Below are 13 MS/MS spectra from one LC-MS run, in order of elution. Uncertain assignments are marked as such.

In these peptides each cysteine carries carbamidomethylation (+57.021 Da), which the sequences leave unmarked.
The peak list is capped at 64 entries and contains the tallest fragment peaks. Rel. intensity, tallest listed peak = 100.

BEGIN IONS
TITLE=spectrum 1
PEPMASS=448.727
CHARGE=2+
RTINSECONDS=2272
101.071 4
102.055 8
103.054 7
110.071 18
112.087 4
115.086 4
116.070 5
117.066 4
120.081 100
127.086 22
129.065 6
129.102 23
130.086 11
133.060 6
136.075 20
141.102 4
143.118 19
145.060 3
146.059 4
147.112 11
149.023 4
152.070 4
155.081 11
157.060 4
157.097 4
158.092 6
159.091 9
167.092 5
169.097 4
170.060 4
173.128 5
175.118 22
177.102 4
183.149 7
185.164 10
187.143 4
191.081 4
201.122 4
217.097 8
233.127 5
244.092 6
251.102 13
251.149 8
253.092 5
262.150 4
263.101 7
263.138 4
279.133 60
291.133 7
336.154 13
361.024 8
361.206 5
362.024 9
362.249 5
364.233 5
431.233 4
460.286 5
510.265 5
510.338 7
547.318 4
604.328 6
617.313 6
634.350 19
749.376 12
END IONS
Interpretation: FDSSSVVR (high, 90%)
Calculated monoisotopic mass: 895.4399 Da; Species: Brugia malayi; Stretches of unproven order: S5-V7
Peak identities:
| m/z | ion |
|---|---|
| 112.087 | imm(R-NH3) |
| 120.081 | imm(F) |
| 158.092 | y1-NH3+ |
| 175.118 | y1+ |
| 263.101 | b2+ |
| 460.286 | y4+ |
| 547.318 | y5+ |
| 634.350 | y6+ |
| 749.376 | y7+ |

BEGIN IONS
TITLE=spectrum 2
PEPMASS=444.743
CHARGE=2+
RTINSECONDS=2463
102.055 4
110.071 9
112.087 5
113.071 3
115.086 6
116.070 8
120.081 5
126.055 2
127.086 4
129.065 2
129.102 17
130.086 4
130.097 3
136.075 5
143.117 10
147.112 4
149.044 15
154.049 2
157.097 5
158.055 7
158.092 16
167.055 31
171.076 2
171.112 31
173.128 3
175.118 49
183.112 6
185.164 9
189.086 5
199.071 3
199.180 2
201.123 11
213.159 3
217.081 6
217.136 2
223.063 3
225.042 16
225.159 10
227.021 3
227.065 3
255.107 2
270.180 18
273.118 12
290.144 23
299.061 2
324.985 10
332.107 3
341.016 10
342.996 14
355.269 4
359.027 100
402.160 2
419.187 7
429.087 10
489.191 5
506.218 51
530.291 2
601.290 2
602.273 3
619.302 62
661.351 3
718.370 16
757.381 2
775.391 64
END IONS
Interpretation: IGVLSEDR (very high, 99%)
Calculated monoisotopic mass: 887.4712 Da; Species: Brugia malayi; Stretches of unproven order: none
Peak identities:
| m/z | ion |
|---|---|
| 102.055 | imm(E) |
| 112.087 | imm(R-NH3) |
| 129.102 | GV-CO internal |
| 143.117 | a2+ |
| 157.097 | GV internal |
| 158.092 | y1-NH3+ |
| 171.112 | b2+ |
| 173.128 | LS-CO internal |
| 175.118 | y1+ |
| 183.112 | LS-H2O internal |
| 185.164 | VL-CO internal |
| 189.086 | SE-CO internal |
| 199.071 | SE-H2O internal |
| 201.123 | LS internal |
| 213.159 | VL internal |
| 217.081 | SE internal |
| 270.180 | b3+ |
| 273.118 | y2-NH3+ |
| 290.144 | y2+ |
| 332.107 | SED internal |
| 402.160 | y3-NH3+ |
| 419.187 | y3+ |
| 489.191 | y4-NH3+ |
| 506.218 | y4+ |
| 601.290 | y5-H2O+ |
| 602.273 | y5-NH3+ |
| 619.302 | y5+ |
| 718.370 | y6+ |
| 757.381 | y7-H2O+ |
| 775.391 | y7+ |

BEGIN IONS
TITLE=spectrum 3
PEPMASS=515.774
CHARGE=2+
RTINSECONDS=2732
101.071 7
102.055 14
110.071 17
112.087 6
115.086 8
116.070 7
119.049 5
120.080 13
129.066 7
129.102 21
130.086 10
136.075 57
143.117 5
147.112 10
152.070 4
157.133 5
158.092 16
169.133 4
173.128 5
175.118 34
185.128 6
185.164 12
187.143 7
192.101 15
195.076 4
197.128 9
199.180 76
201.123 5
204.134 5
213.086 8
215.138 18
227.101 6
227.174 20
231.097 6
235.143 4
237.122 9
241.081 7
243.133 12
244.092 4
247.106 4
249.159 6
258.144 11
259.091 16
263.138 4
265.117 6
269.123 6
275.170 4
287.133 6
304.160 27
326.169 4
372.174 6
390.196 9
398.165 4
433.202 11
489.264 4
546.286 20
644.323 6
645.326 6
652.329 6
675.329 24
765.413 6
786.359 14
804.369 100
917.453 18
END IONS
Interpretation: IIEEIEER (very high, 99%)
Calculated monoisotopic mass: 1029.5342 Da; Species: Brugia malayi; Stretches of unproven order: none
Peak identities:
| m/z | ion |
|---|---|
| 102.055 | imm(E) |
| 112.087 | imm(R-NH3) |
| 158.092 | y1-NH3+ |
| 175.118 | y1+ |
| 199.180 | a2+ |
| 215.138 | IE-CO internal |
| 227.174 | b2+ |
| 231.097 | EE-CO internal |
| 241.081 | EE-H2O internal |
| 243.133 | IE internal |
| 259.091 | EE internal |
| 287.133 | y2-NH3+ |
| 304.160 | y2+ |
| 372.174 | IEE internal |
| 433.202 | y3+ |
| 546.286 | y4+ |
| 675.329 | y5+ |
| 786.359 | y6-H2O+ |
| 804.369 | y6+ |
| 917.453 | y7+ |
Further peaks fit a co-eluting peptide: YTIYVDQK (2+), giving y1+ 147.112, b2+ 265.117, y2+ 275.170, y3+ 390.196, y4+ 489.264, y5+ 652.329, y6+ 765.413

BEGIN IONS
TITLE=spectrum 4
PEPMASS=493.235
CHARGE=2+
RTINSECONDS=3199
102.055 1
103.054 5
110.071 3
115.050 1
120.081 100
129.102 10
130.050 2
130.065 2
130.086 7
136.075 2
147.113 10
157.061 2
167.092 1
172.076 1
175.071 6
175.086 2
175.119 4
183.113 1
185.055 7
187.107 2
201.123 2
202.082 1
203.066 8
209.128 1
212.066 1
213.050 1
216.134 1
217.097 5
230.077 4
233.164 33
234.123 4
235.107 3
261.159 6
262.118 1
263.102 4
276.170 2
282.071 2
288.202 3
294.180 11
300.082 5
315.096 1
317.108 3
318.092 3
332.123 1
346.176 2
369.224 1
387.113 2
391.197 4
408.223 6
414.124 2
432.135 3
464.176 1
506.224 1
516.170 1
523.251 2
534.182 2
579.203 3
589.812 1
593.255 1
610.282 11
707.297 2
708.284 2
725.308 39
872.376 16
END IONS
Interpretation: LFDSDNFK (very high, 99%)
Calculated monoisotopic mass: 984.4553 Da; Species: Brugia malayi; Stretches of unproven order: none
Peak identities:
| m/z | ion |
|---|---|
| 120.081 | imm(F) |
| 129.102 | y1-H2O+ |
| 130.086 | y1-NH3+ |
| 147.113 | y1+ |
| 175.071 | DS-CO internal |
| 185.055 | DS-H2O internal |
| 202.082 | DN-CO internal |
| 203.066 | DS internal |
| 230.077 | DN internal |
| 233.164 | a2+ |
| 234.123 | NF-CO internal |
| 235.107 | FD-CO internal |
| 261.159 | b2+ |
| 262.118 | NF internal |
| 263.102 | FD internal |
| 276.170 | y2-H2O+ |
| 294.180 | y2+ |
| 300.082 | DSD-H2O internal |
| 317.108 | SDN internal |
| 318.092 | DSD internal |
| 391.197 | y3-NH3+ |
| 408.223 | y3+ |
| 432.135 | DSDN internal |
| 464.176 | SDNF internal |
| 506.224 | y4-NH3+ |
| 523.251 | y4+ |
| 593.255 | y5-NH3+ |
| 610.282 | y5+ |
| 707.297 | y6-H2O+ |
| 708.284 | y6-NH3+ |
| 725.308 | y6+ |
| 872.376 | y7+ |

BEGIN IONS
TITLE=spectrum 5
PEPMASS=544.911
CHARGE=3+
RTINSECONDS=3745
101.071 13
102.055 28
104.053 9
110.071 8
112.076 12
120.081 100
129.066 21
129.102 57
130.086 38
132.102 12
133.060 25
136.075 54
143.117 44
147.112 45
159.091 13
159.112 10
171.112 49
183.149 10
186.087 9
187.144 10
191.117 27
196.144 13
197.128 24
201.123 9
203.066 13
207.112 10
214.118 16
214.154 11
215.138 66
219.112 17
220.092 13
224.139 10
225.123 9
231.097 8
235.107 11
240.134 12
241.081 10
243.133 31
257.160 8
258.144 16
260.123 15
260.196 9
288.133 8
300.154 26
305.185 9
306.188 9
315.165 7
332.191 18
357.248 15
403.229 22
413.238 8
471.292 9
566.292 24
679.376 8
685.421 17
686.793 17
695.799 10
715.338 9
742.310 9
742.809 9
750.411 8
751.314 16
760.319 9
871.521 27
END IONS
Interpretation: no peptide assigned

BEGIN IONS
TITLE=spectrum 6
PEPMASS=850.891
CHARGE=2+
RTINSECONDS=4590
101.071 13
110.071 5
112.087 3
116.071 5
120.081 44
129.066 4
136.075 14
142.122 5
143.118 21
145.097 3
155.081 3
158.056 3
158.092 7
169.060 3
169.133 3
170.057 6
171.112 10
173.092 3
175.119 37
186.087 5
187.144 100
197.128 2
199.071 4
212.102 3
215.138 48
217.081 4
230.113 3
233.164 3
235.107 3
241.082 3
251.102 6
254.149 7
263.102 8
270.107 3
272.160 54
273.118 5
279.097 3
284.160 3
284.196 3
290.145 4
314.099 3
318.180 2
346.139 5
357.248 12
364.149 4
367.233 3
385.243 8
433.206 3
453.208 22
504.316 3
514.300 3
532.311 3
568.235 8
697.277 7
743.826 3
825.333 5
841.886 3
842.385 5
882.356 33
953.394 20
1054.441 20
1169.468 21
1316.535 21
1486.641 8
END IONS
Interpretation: not identified

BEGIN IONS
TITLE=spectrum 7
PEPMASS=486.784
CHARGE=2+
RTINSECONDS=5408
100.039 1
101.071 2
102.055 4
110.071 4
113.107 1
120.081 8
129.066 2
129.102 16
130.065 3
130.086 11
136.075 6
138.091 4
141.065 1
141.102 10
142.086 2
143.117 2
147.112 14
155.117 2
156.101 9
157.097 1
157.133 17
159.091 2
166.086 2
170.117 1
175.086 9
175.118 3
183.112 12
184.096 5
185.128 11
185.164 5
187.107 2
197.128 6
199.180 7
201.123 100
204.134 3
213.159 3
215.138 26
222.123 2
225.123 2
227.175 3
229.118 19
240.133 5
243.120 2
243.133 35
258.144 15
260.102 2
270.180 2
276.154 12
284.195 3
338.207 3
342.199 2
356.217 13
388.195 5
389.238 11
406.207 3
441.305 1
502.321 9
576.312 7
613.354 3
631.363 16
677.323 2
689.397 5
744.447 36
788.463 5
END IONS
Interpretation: DLLEIIEK (high, 95%)
Calculated monoisotopic mass: 971.5539 Da; Species: Brugia malayi; Stretches of unproven order: D1-L2
Peak identities:
| m/z | ion |
|---|---|
| 102.055 | imm(E) |
| 129.102 | y1-H2O+ |
| 130.086 | y1-NH3+ |
| 147.112 | y1+ |
| 199.180 | LL-CO internal |
| 201.123 | a2+ |
| 215.138 | LE-CO internal |
| 225.123 | LE-H2O internal |
| 227.175 | LL internal |
| 229.118 | b2+ |
| 243.133 | LE internal |
| 258.144 | y2-H2O+ |
| 276.154 | y2+ |
| 338.207 | LLE-H2O internal |
| 342.199 | b3+ |
| 356.217 | LLE internal |
| 389.238 | y3+ |
| 502.321 | y4+ |
| 613.354 | y5-H2O+ |
| 631.363 | y5+ |
| 744.447 | y6+ |

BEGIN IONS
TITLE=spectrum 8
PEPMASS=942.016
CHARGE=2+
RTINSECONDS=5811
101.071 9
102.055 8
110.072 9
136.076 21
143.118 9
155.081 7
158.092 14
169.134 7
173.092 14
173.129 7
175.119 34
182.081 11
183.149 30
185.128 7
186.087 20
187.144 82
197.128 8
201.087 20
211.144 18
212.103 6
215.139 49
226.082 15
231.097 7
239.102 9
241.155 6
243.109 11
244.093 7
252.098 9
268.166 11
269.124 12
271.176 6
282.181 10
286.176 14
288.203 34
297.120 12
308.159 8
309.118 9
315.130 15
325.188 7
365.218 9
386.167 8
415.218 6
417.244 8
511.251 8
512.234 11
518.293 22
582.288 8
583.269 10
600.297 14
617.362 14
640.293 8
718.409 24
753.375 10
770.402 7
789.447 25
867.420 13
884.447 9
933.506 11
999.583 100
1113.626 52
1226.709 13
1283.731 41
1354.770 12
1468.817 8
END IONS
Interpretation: unidentified

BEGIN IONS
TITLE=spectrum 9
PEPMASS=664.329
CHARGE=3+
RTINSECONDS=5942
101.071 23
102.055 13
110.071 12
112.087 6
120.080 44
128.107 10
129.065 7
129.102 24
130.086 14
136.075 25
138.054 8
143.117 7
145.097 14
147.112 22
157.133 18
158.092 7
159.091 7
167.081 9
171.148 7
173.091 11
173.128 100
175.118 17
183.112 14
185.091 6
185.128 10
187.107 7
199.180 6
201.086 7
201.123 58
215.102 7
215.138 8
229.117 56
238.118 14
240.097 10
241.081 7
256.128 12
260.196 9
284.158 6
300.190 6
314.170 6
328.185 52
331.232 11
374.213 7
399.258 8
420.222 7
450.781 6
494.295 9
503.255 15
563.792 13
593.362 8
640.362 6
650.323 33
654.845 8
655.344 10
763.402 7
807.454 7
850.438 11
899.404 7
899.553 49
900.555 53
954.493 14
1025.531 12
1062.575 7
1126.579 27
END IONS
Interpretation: AIAEQQEELESLFEQAR (very high, 98%)
Calculated monoisotopic mass: 1989.9643 Da; Species: Brugia malayi; Stretches of unproven order: A1-I2, A3-E8, L9-E10, Q15-A16
Peak identities:
| m/z | ion |
|---|---|
| 101.071 | imm(Q) |
| 102.055 | imm(E) |
| 112.087 | imm(R-NH3) |
| 120.080 | imm(F) |
| 157.133 | a2+ |
| 158.092 | y1-NH3+ |
| 175.118 | y1+ |
| 185.128 | b2+ |
| 374.213 | y3+ |
| 503.255 | y4+ |
| 650.323 | y5+ |
| 763.402 | y6+ |
| 850.438 | y7+ |
| 899.404 | b8+ |
Further peaks fit a co-eluting peptide: TVTAM(ox)DVVYALK (2+), giving y1+ 147.112, b2+ 201.123, y2+ 260.196, y3+ 331.232, y4+ 494.295, y5+ 593.362, y7+ 807.454, y8+ 954.493, y9+ 1025.531, y10+ 1126.579

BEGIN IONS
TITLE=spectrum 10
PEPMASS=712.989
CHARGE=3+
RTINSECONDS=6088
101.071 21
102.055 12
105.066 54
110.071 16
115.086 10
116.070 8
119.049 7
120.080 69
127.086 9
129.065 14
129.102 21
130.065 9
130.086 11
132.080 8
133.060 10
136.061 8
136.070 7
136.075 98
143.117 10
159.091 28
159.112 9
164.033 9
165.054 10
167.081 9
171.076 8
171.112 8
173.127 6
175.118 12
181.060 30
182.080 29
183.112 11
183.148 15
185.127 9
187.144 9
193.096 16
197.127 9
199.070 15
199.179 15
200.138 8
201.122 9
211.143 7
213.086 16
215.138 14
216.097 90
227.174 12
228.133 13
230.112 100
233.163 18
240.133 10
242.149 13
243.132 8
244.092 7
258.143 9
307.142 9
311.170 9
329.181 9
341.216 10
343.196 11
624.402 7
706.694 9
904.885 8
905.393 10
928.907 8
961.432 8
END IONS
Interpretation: none found

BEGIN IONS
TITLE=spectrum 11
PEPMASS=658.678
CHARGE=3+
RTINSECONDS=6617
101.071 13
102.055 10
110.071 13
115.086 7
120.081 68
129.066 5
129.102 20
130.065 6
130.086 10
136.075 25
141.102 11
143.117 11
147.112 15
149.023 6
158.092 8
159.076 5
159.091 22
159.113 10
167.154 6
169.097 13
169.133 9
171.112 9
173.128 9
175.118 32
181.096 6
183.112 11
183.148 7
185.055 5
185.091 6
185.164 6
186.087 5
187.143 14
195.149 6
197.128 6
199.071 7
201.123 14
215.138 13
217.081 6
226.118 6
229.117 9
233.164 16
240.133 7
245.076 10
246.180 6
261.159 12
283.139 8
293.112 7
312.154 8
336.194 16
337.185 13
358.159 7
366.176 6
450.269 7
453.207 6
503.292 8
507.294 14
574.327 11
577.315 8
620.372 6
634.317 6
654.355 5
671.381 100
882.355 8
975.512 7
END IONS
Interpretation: LFEDELTLDNLPANTLR (high, 90%)
Calculated monoisotopic mass: 1973.0106 Da; Species: Brugia malayi; Stretches of unproven order: L1-F2, E3-L11, N14-L16
Peak identities:
| m/z | ion |
|---|---|
| 102.055 | imm(E) |
| 120.081 | imm(F) |
| 158.092 | y1-NH3+ |
| 175.118 | y1+ |
| 233.164 | a2+ |
| 261.159 | b2+ |
| 283.139 | PAN internal |
| 336.194 | y6++ |
| 358.159 | DEL internal |
| 503.292 | y4+ |
| 574.327 | y5+ |
| 654.355 | y6-NH3+ |
| 671.381 | y6+ |

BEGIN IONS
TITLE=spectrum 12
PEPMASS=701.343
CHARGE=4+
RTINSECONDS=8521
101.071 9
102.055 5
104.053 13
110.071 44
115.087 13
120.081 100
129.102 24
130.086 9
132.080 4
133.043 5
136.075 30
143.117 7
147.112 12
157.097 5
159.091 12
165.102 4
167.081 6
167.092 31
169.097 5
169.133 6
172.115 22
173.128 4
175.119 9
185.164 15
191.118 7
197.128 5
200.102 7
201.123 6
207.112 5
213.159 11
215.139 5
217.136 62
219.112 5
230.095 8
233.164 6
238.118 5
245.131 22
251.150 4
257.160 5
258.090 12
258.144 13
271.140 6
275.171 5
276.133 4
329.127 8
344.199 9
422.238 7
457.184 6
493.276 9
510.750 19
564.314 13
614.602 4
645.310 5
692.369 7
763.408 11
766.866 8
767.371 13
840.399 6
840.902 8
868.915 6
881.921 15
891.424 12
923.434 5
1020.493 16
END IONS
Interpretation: none found

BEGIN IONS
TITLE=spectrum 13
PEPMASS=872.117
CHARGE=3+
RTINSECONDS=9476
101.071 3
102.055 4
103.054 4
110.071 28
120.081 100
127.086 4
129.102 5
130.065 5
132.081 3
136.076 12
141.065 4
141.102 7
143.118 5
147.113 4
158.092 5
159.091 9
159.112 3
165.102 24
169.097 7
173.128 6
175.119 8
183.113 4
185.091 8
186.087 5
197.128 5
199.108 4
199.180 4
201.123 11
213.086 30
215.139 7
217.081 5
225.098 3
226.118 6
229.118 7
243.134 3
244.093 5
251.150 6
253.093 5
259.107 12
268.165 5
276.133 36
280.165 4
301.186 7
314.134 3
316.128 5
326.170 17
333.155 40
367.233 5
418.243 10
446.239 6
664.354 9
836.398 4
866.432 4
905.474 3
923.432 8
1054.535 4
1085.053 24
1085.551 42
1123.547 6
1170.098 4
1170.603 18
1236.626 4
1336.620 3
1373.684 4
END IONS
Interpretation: FQGIPDLLELDHLTVSGDVWFGR (high, 90%)
Calculated monoisotopic mass: 2613.3227 Da; Species: Brugia malayi; Stretches of unproven order: F1-Q2, P5-D11, T14-V15, G17-D18, V19-G22
Peak identities:
| m/z | ion |
|---|---|
| 101.071 | imm(Q) |
| 102.055 | imm(E) |
| 110.071 | imm(H) |
| 120.081 | imm(F) |
| 158.092 | y1-NH3+ |
| 159.091 | imm(W) |
| 173.128 | TV-CO internal |
| 175.119 | y1+ |
| 183.113 | TV-H2O internal |
| 185.091 | PD-CO internal |
| 186.087 | QG internal |
| 197.128 | LT-H2O internal |
| 201.123 | TV internal |
| 213.086 | PD internal |
| 215.139 | LT internal |
| 225.098 | DH-CO internal |
| 229.118 | DL internal |
| 243.134 | LE internal |
| 251.150 | HL internal |
| 253.093 | DH internal |
| 259.107 | b2-NH3+ |
| 268.165 | GIP internal |
| 276.133 | b2+ |
| 316.128 | b3-NH3+ |
| 326.170 | IPD internal |
| 333.155 | b3+ |
| 418.243 | a4+ |
| 446.239 | b4+ |
| 664.354 | y5+ |
| 836.398 | y7+ |
| 866.432 | precursor-NH3+++ |
| 923.432 | y8+ |
| 1085.053 | y19++ |
| 1085.551 | y19++ 13C |
| 1123.547 | y10+ |
| 1170.098 | y21++ |
| 1236.626 | y11+ |
| 1373.684 | y12+ |

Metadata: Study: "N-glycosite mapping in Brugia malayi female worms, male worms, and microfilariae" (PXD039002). The sample was obtained from Brugia malayi. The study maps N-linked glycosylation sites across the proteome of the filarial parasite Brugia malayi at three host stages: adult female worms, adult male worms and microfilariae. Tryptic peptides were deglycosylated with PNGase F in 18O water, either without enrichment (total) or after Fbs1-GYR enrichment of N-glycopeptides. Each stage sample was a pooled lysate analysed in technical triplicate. The sample: material: microfilariae; time: microfilariae; treatment: PNGase F deglycosylation in 18O water; extract: total tryptic peptides (no enrichment). Proteolysis was carried out with trypsin. MS/MS on Q Exactive, fragmentation by HCD.